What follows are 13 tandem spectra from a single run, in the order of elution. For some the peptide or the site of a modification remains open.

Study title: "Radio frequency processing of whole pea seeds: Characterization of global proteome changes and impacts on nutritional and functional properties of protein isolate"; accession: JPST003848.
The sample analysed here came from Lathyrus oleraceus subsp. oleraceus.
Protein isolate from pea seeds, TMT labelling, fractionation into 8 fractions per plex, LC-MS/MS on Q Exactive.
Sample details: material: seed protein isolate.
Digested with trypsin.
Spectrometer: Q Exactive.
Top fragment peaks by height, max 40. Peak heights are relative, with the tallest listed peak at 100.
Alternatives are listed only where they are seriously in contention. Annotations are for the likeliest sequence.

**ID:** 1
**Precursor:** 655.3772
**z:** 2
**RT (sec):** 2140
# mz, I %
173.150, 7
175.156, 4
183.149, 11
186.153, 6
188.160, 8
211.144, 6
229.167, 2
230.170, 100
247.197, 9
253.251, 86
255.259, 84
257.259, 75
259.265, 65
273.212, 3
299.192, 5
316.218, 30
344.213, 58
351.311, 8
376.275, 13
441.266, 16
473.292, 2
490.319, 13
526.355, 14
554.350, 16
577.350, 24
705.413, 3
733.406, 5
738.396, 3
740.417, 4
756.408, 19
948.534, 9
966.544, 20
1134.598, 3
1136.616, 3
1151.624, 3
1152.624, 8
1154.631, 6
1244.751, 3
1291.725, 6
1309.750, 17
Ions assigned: no assignments
Top hit: unassigned

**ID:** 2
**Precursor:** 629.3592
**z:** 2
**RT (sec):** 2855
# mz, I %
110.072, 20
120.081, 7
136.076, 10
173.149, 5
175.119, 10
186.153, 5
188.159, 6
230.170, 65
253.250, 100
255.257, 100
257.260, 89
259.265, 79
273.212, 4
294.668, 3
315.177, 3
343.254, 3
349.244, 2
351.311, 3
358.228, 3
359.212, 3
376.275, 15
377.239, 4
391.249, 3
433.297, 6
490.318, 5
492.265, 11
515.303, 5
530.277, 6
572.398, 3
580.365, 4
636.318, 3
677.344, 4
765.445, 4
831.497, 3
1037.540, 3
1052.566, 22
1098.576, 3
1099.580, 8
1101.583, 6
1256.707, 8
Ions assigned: y1 at 376.275, y2 at 433.297, y3 at 580.365, y5 at 765.445, b1 at 377.239, b2 at 492.265, b4 at 677.344, a1 at 349.244, parent at 1256.707, F immonium at 120.081, whole tag at 230.170
Top hit: [TMT6plex]-FDGQFGK[TMT6plex] via the M+1 peak
Confidence in the match: 75%

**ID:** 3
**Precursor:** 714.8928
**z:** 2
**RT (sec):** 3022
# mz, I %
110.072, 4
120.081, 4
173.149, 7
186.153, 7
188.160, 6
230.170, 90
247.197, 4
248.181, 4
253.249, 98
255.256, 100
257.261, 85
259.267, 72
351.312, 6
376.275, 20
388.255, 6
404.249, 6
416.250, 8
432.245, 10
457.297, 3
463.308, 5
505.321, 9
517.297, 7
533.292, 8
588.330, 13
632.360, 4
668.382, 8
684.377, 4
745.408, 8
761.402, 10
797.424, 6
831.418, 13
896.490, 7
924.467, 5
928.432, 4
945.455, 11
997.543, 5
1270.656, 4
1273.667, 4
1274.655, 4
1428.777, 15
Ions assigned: y1 at 376.275, y2 at 505.321, y3 at 668.382, y4 at 797.424, y5 at 896.490, y6 at 997.543, b1 at 432.245, b2 at 533.292, b3 at 632.360, b4 at 761.402, b5 at 924.467, a1 at 404.249, parent at 1428.777, whole tag at 230.170
Top hit: [TMT6plex]-W[Oxidation]TVEYEK[TMT6plex]
Confidence in the match: 40%

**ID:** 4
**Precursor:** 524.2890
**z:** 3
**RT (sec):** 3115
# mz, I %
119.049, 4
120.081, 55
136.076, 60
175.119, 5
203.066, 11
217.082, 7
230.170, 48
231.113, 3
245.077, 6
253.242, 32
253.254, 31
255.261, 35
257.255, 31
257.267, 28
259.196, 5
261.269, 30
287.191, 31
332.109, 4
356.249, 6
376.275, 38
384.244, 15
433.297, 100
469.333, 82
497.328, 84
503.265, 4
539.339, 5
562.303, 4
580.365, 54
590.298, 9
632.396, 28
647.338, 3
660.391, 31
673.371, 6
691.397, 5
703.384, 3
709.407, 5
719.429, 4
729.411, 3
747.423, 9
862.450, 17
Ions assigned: y1 at 376.275, y2 at 433.297, y3 at 580.365, y4 at 709.407, b1 at 287.191, b2 at 384.244, b3 at 497.328, b4 at 660.391, b5 at 747.423, b6 at 862.450, y4-18 at 691.397, b5-18 at 729.411, a1 at 259.196, a2 at 356.249, a3 at 469.333, a4 at 632.396, a5 at 719.429, internal-SN[Deamidated] at 203.066, internal-N[Deamidated]E-28 at 217.082, internal-N[Deamidated]E at 245.077, internal-SN[Deamidated]E at 332.109, F immonium at 120.081, Y immonium at 136.076, whole tag at 230.170
Top hit: [TMT6plex]-GPIYSN[Deamidated]EFGK[TMT6plex]
Confidence in the match: 99%
Monoisotopic mass: 1569.8445 Da | Precursor error: +0.5 ppm

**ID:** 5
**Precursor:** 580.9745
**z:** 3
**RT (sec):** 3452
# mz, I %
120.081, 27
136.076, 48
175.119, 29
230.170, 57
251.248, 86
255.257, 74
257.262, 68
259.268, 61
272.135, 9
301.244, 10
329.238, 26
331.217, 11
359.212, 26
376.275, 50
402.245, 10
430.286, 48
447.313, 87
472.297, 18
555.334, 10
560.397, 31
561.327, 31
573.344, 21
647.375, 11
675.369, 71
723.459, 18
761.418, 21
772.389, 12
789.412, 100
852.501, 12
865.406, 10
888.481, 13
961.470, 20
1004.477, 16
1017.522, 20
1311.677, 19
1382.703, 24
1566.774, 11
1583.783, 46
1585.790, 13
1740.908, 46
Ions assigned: y1 at 175.119, y3 at 402.245, y12 at 1382.703, b1 at 359.212, b2 at 472.297, b3 at 573.344, y2-17 at 272.135, y9-17 at 1004.477, b3-18 at 555.334, a1 at 331.217, parent at 1740.908, F immonium at 120.081, whole tag at 230.170
Top hit: [TMT6plex]-ELTFPGSVQEINR + a sodium ion in place of a proton (+21.982 Da) (site open)
Confidence in the match: 40%

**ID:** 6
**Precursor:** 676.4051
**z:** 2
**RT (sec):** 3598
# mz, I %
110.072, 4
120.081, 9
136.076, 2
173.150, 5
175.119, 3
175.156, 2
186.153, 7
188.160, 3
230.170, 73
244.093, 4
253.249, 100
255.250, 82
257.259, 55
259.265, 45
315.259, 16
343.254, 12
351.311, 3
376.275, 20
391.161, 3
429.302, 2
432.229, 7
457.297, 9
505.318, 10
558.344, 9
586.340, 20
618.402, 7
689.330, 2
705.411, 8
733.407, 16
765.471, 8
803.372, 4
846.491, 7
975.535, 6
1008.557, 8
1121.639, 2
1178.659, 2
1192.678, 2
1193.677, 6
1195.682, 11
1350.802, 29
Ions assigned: y1 at 376.275, y2 at 505.318, y3 at 618.402, y4 at 765.471, y6 at 1008.557, b1 at 343.254, b2 at 457.297, b3 at 586.340, b4 at 733.407, b5 at 846.491, b6 at 975.535, a1 at 315.259, a2 at 429.302, a3 at 558.344, a4 at 705.411, parent at 1350.802, internal-NEF at 391.161, F immonium at 120.081, whole tag at 230.170
Top hit: [TMT6plex]-LNEFLEK[TMT6plex] via the M+1 peak
Confidence in the match: 99%
Monoisotopic mass: 1349.7960 Da

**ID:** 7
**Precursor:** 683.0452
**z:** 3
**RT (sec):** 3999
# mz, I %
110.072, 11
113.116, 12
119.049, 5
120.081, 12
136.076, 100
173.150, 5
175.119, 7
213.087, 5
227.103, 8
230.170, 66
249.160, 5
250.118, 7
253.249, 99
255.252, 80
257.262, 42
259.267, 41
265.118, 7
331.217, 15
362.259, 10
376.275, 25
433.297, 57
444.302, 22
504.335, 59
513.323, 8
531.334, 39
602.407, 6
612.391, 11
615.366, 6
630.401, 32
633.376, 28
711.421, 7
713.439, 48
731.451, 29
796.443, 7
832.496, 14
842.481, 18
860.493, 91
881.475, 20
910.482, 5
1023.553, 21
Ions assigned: y1 at 376.275, y2 at 433.297, y3 at 504.335, y4 at 633.376, y5 at 796.443, y6 at 910.482, b1 at 331.217, b2 at 444.302, b3 at 531.334, b4 at 630.401, b5 at 731.451, b6 at 860.493, b7 at 1023.553, y4-18 at 615.366, b3-18 at 513.323, b4-18 at 612.391, b5-18 at 713.439, b6-18 at 842.481, a4 at 602.407, a6 at 832.496, Y immonium at 136.076, whole tag at 230.170
Top hit: [TMT6plex]-TISVTEYLNYEAGK[TMT6plex] via the M+1 peak
Confidence in the match: 98%
Monoisotopic mass: 2045.1087 Da

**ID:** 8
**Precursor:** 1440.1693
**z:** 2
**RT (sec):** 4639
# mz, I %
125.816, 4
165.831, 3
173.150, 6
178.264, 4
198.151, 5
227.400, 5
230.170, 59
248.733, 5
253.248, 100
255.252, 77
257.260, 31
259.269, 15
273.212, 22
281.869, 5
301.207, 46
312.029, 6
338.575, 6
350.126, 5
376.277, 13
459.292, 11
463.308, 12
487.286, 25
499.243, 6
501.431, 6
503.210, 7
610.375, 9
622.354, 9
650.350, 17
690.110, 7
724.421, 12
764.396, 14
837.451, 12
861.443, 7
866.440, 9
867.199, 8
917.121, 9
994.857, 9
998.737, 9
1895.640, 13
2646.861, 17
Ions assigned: y1 at 376.277, y2 at 463.308, y3 at 610.375, y4 at 724.421, b1 at 301.207, b2 at 487.286, b3 at 650.350, b4 at 764.396, a1 at 273.212, a2 at 459.292, a3 at 622.354, whole tag at 230.170
Top hit: [TMT6plex]-AWYNTMVSDSDYTEFDNFSK[TMT6plex] via the M+1 peak
Confidence in the match: 90%
Monoisotopic mass: 2877.3209 Da

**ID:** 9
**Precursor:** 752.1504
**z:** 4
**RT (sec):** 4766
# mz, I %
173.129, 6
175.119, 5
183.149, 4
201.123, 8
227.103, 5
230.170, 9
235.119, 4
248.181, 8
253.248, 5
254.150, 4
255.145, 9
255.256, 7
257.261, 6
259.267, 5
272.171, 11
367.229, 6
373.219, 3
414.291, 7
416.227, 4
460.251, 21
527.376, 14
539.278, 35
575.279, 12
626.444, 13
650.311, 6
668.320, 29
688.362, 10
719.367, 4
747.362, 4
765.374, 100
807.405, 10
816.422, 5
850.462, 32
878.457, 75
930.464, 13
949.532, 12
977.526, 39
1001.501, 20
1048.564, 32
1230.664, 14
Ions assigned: y1 at 175.119, y2 at 272.171, y3 at 373.219, y4 at 460.251, y5 at 575.279, y6 at 688.362, y7 at 816.422, y8 at 930.464, y9 at 1001.501, b1 at 367.229, b3 at 539.278, b4 at 668.320, b5 at 765.374, b6 at 878.457, b7 at 977.526, b8 at 1048.564, y2-17 at 255.145, b4-18 at 650.311, b5-18 at 747.362, b10-18 at 1230.664, a6 at 850.462, a7 at 949.532, internal-IS-28 at 173.129, internal-IS at 201.123, internal-EP at 227.103, whole tag at 230.170
Top hit: [TMT6plex]-HGDEPLVAISLLDTSNIANQLDSTPR
Confidence in the match: 99%
Monoisotopic mass: 3004.5668 Da | Precursor error: +1.9 ppm | Cleavage: one end was not made by the enzyme

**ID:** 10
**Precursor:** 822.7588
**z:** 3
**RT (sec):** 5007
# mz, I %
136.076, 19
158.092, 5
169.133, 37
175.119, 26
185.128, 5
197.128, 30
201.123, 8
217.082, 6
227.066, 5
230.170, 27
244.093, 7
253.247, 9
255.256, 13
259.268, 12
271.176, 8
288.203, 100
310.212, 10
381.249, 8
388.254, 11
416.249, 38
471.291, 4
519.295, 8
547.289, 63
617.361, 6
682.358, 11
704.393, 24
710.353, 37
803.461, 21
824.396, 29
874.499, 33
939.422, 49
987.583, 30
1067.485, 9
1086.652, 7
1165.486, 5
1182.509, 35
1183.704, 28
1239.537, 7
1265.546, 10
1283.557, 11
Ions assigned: y1 at 175.119, y2 at 288.203, y5 at 617.361, y6 at 704.393, y7 at 803.461, y8 at 874.499, y9 at 987.583, y10 at 1086.652, y11 at 1183.704, b1 at 416.249, b2 at 547.289, b3 at 710.353, b4 at 824.396, b5 at 939.422, b6 at 1067.485, b7 at 1182.509, b8 at 1283.557, y1-17 at 158.092, y2-17 at 271.176, b7-17 at 1165.486, b8-18 at 1265.546, a1 at 388.254, a2 at 519.295, a3 at 682.358, internal-PV-28 at 169.133, internal-IA at 185.128, internal-PV at 197.128, internal-SL at 201.123, internal-DT at 217.082, internal-DQ at 244.093, internal-PVI at 310.212, internal-PVIA at 381.249, Y immonium at 136.076, whole tag at 230.170
Top hit: [TMT6plex]-WMYNDQDTPVIAVSLTDIR
Confidence in the match: 99%
Monoisotopic mass: 2465.2464 Da | Precursor error: +3.3 ppm | Cleavage: one end was not made by the enzyme

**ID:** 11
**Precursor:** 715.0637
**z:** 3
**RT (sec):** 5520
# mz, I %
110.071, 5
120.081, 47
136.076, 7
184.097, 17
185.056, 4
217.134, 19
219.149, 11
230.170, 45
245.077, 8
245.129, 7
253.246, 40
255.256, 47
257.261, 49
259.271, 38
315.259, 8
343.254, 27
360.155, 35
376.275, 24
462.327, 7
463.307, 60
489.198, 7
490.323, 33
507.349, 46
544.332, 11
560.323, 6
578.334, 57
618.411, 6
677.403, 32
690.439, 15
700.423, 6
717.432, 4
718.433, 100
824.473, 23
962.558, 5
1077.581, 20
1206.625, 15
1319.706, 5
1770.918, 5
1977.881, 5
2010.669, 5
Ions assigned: y1 at 376.275, y2 at 463.307, y3 at 578.334, y4 at 677.403, y5 at 824.473, b1 at 343.254, b2 at 490.323, b3 at 718.433, b5 at 962.558, b6 at 1077.581, b7 at 1206.625, b8 at 1319.706, y3-18 at 560.323, b3-18 at 700.423, a1 at 315.259, a2 at 462.327, a3 at 690.439, internal-PF-28 at 217.134, internal-DE at 245.077, internal-PF at 245.129, internal-PFD at 360.155, internal-PFDE at 489.198, F immonium at 120.081, whole tag at 230.170
Top hit: [TMT6plex]-LFK[Succinyl]PFDELFVDSK[TMT6plex]
Confidence in the match: 90%
Monoisotopic mass: 2142.1655 Da | Precursor error: +1.8 ppm

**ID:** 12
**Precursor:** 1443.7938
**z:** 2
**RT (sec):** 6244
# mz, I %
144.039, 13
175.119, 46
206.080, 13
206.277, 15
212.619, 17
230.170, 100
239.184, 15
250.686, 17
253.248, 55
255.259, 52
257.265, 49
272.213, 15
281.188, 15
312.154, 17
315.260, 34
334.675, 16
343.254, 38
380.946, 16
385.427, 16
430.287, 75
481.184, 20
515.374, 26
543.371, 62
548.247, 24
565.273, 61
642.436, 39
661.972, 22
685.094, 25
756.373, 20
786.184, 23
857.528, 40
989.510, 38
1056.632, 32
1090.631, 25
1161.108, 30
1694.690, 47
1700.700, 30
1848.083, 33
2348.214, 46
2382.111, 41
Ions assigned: y1 at 175.119, y4 at 565.273, y8 at 989.510, b1 at 343.254, b2 at 430.287, b3 at 543.371, b4 at 642.436, b6 at 857.528, b8 at 1056.632, y4-17 at 548.247, a1 at 315.260, a3 at 515.374, whole tag at 230.170
Top hit: [TMT6plex]-LSLVTNAQGEVVETLLPVLDNFER via the M+1 peak
Confidence in the match: 90%
Monoisotopic mass: 2884.5749 Da

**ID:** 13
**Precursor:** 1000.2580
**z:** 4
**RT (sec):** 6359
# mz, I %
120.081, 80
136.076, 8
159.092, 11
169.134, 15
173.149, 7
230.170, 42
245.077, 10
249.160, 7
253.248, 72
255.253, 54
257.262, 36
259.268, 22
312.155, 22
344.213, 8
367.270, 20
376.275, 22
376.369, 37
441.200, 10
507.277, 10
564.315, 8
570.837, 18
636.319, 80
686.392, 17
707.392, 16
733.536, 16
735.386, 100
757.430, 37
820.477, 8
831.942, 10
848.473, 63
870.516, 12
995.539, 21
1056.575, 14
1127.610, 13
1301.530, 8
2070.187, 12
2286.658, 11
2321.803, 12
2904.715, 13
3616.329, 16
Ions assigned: y1 at 376.275, y2 at 733.536, y2^2+ at 367.270, y5^2+ at 570.837, y9^2+ at 831.942, b1 at 344.213, b2 at 507.277, b3 at 636.319, b4 at 735.386, b5 at 848.473, b6 at 995.539, a4 at 707.392, a5 at 820.477, internal-DE at 245.077, internal-DPV at 312.155, internal-PVDE at 441.200, F immonium at 120.081, Y immonium at 136.076, whole tag at 230.170
Top hit: [TMT6plex]-NYEVIFFTDPVDEYLMQYLMDYEDK[TMT6plex]K[TMT6plex] via the M+2 peak
Confidence in the match: 90%
Monoisotopic mass: 3994.9869 Da